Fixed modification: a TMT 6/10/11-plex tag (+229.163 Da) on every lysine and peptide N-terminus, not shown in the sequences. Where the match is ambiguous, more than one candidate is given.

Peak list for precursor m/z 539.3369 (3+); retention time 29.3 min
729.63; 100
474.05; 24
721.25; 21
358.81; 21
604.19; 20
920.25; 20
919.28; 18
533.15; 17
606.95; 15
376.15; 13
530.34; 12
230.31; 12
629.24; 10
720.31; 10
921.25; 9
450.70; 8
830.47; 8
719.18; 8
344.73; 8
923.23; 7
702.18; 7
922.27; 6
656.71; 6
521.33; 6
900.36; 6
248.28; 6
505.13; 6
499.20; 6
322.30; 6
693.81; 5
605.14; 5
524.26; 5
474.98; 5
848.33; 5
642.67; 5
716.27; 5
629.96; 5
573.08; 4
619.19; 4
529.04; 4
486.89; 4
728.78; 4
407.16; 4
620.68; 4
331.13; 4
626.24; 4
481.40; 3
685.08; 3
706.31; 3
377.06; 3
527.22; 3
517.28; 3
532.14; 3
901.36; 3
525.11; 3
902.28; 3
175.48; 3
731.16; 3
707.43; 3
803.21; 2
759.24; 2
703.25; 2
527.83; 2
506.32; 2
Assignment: EKPPSSGVK
Estimated probability: 99%
Molecular formula: C64[13C]12H129N14[15N]3O20; Intensity explained: 17%; Taxon: Homo sapiens; Order taken from the database: G7-V8
Peak annotations:
  331.13 a1
  358.81 b2(2+)
  376.15 y1
  377.06 y1 13C
  450.70 y7(2+)
  499.20 b5(2+)
  532.14 y3
  619.19 y4
  629.24 y8(2+)
  706.31 y5
  716.27 b2
  803.21 y6
  900.36 y7
  901.36 y7 13C

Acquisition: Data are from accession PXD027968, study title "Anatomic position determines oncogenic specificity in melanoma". The sample derives from Homo sapiens. Proteolytic enzyme: trypsin. Fragmentation by CID; spectra measured on Orbitrap Fusion Lumos. Fragment masses are of low resolution, good to about 0.5 m/z.